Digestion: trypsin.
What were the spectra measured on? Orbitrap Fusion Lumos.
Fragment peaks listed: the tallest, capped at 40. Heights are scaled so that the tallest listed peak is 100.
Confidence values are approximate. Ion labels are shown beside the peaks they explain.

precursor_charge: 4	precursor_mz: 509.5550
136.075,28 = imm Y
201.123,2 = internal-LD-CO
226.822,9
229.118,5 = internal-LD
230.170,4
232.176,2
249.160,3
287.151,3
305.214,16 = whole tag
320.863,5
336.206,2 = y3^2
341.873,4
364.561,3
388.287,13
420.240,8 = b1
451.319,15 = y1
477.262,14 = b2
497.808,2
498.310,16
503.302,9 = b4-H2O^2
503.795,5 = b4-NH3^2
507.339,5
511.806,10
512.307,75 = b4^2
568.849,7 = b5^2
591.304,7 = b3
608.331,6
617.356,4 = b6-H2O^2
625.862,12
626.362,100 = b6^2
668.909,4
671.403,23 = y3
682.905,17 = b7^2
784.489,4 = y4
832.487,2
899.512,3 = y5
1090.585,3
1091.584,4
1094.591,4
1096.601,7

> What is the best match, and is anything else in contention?
(tmtpro)-DGNK(tmtpro)LDLYGK(tmtpro)
Probability correct: 99%
Close rivals: none close

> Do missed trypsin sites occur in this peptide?
Missed after K4; count 1.